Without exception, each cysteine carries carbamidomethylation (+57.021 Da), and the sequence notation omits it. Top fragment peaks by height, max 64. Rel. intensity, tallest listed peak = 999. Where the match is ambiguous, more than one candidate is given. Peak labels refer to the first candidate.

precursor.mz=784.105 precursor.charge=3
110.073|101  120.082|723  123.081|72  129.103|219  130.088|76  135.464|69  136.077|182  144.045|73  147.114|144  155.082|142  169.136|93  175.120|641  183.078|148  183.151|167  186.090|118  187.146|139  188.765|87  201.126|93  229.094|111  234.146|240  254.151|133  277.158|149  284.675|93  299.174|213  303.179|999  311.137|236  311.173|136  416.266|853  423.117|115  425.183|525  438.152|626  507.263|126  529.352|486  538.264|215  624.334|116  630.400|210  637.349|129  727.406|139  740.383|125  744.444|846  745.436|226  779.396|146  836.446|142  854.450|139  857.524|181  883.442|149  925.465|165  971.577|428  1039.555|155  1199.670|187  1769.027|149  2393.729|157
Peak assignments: 303.18 [y2] | 416.27 [y3] | 744.44 [y6] | 175.12 [y1] | 425.18 [b5-H2O] | 529.35 [y4] | 971.58 [y8] | 311.14 [b3-H2O] | 538.26 [b6-H2O] | 299.17 [internal LAN] | 630.40 [y5] | 1199.67 [y10] | 857.52 [y7] | 925.47 [b10] | 183.08 [b2-H2O] | 836.45 [b9-H2O] | 727.41 [y6-NH3] | 854.45 [b9] | 186.09 [internal QG] | 229.09 [internal NN]
Match: EAQGGLANIAILNNNLNTLIQR
P(correct): 0.99
Modifications: none
Formula: C100H172N32O33
Cleavages seen: 11 of 21
Measured neutral mass: 2349.293 Da

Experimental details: The sample analysed here came from Homo sapiens. Spectra were acquired by HCD fragmentation.